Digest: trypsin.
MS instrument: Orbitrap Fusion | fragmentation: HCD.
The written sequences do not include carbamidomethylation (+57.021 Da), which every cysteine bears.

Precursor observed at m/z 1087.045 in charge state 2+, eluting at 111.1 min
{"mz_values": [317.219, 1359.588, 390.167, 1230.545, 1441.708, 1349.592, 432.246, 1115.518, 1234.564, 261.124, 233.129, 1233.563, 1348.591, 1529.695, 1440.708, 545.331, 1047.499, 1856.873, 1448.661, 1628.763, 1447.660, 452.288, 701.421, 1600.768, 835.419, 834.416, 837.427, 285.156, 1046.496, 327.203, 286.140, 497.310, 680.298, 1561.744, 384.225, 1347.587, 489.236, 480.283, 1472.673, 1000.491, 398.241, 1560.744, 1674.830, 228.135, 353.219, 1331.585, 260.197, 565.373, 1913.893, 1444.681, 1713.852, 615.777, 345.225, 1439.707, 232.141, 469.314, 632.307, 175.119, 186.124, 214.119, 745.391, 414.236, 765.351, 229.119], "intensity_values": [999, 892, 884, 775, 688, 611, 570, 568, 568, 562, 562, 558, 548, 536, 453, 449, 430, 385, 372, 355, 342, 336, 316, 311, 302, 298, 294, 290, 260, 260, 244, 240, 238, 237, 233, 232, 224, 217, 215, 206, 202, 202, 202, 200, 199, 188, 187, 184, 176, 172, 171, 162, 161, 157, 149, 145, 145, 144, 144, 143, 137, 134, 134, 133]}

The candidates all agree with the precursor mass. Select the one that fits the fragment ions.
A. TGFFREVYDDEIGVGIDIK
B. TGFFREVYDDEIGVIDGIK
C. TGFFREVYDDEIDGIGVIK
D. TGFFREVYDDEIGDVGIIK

TGFFREVYDDEIGVIDGIK, choice B. Per candidate, the matched b and y ions number 15 for A, 18 for B, 11 for C and 13 for D.

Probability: 0.99
Matched peaks:
- 260.197: y2
- 286.140: int. IDG
- 317.219: y3
- 414.236: y4-18
- 432.246: y4
- 545.331: y5
- 615.777: b10^2
- 680.298: b11^2
- 701.421: y7
- 765.351: b13^2
- 837.427: b7
- 1000.491: b8
- 1115.518: b9
- 1230.545: b10
- 1331.585: a11
- 1359.588: b11
- 1444.681: a12
- 1472.673: b12
- 1529.695: b13
- 1600.768: a14
- 1628.763: b14
- 1856.873: b16
- 1913.893: b17